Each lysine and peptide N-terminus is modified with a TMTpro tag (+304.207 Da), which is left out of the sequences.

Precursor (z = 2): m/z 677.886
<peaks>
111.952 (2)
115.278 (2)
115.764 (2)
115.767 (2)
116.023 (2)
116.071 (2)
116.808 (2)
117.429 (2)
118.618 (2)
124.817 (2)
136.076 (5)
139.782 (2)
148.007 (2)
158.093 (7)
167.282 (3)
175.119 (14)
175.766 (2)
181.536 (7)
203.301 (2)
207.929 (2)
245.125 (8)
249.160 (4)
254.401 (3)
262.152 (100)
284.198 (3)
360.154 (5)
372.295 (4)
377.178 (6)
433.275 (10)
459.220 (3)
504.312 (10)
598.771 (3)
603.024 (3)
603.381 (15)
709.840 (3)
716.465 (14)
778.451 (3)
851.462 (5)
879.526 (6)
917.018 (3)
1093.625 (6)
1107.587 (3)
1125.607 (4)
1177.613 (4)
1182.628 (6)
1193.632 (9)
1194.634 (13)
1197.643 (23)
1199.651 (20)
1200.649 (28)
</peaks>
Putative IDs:
* QAVLYVDSR: 0.99
PTMs: only the fixed ones; Molecular formula: C54[13C]7H100N14[15N]2O18; Theoretical neutral mass: 1353.7577 Da; Share of listed intensity explained: 55%
What each peak is: 136.076 is Y immonium | 158.093 is y1-NH3 | 175.119 is y1 | 245.125 is y2-NH3 | 262.152 is y2 | 284.198 is AVL internal | 360.154 is y3-NH3 | 377.178 is y3 | 433.275 is b1 | 459.220 is y4-NH3 | 504.312 is b2 | 603.381 is b3 | 716.465 is b4 | 851.462 is y7 | 879.526 is b5 | 1093.625 is b7

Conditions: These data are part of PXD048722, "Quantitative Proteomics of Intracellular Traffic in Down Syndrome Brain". Biological source: Mus musculus. The sample: strain: Ts65Dn x B6C3F1 offspring; material: cerebral cortex synaptic fraction; extract: Triton-insoluble synaptic fraction. The digestion used trypsin. The mass spectrometer was Orbitrap Fusion.